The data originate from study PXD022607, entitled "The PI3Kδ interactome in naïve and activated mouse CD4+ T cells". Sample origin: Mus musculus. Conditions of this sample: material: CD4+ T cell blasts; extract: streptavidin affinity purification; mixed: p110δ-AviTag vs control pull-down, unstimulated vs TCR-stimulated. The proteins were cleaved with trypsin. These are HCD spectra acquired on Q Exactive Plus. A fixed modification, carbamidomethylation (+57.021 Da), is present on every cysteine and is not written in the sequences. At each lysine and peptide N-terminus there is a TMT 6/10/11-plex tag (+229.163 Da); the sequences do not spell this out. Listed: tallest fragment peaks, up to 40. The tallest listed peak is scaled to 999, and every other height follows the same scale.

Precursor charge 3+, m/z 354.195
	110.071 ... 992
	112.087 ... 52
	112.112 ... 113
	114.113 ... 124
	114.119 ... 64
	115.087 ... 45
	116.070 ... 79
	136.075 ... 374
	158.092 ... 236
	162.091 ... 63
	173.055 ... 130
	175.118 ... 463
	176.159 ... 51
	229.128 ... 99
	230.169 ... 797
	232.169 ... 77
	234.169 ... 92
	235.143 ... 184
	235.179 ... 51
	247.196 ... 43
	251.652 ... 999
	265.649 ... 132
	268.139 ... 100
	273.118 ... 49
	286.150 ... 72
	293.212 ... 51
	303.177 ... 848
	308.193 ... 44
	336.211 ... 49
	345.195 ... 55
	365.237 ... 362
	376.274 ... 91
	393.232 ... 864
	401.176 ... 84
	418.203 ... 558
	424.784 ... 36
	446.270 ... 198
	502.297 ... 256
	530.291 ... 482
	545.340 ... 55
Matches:
- YHIDGAR - 98%
Modified residues: only the fixed ones; Calculated monoisotopic mass: 1059.5664 Da; Matched intensity: 71%; Backbone bonds with an ion: 5 of 6; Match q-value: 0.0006; Precursor neutral mass: 1059.563 Da; Residues whose order the peaks leave open: G5-A6
Peak identities:
110.071	immonium H
112.087	immonium R-NH3
136.075	immonium Y
158.092	y1-NH3
173.055	int. DG
175.118	y1
229.128	y2-NH3
230.169	intact tag
265.649	b2^2
286.150	y3-NH3
303.177	y3
365.237	a1
393.232	b1
401.176	y4-NH3
418.203	y4
502.297	a2
530.291	b2